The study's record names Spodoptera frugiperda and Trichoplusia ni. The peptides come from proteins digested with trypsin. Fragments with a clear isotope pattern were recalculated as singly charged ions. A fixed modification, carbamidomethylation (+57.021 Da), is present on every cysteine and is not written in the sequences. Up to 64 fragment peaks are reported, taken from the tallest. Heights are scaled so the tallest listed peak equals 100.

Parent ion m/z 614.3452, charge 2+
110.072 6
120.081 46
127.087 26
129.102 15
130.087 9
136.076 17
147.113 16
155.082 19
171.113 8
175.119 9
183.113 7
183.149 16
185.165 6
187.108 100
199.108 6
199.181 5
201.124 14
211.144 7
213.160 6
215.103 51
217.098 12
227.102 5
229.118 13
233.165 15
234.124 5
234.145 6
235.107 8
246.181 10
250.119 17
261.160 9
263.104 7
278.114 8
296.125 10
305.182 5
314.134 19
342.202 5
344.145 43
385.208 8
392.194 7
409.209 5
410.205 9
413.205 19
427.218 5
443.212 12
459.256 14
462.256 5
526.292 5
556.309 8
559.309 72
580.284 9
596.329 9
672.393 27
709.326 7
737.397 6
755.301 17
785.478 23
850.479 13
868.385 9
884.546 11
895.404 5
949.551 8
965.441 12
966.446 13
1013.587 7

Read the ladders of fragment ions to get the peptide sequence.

The neutral mass is 1226.676 Da for the 2+ precursor at m/z 614.3452.

We read the y series from the C-terminus, starting from water plus a proton (19.018):
y1 147.113: +128.095 = K
y2 246.181: +99.068 = V
y4 462.256: +216.075 = a gap that fits D + T, or E + S (order open)
y5 559.309: +97.053 = P
y6 672.393: +113.084 = L/I
y7 785.478: +113.085 = L/I
y8 884.546: +99.068 = V
y9 1013.587: +129.041 = E
From: last y ion; to: whole peptide (MH+); difference: 214.10 = a gap that fits D + V (order open)

The b-ion series, read from the N-terminus, with a start of 1.007 (one proton):
b2 215.103: +214.096 = a gap that fits D + V (order open)
b3 344.145: +129.042 = E
b4 443.212: +99.067 = V

That gives [214.096]EVLLP[216.075]VK; these steps do not settle the rest. Each L may be isoleucine.

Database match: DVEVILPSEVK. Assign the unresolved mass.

DV weighs 214.095, for the gap of 214.096.
SE weighs 216.075, for the gap of 216.075.
Whole peptide: calculated 1226.676 Da, measured 1226.676.

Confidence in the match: 99%
Labelled peaks:
| m/z | ion |
|---|---|
| 187.108 | a2 |
| 559.309 | y5 |
| 215.103 | b2 |
| 344.145 | b3 |
| 672.393 | y6 |
| 785.478 | y7 |
| 314.134 | int. PSE |
| 413.205 | int. PSEV |
| 147.113 | y1 |
| 183.149 | int. LP-CO |
| 129.102 | y1-H2O |
| 201.124 | int. VE-CO |
| 229.118 | int. VE |
| 443.212 | b4 |
| 884.546 | y8 |
| 296.125 | int. PSE-H2O |
| 246.181 | y2 |
| 130.087 | y1-NH3 |
| 1013.587 | y9 |
| 211.144 | int. LP |
| 213.160 | int. VI |
| 185.165 | int. VI-CO |
| 427.218 | int. LPSE |
| 462.256 | y4 |
| 342.202 | int. EVI |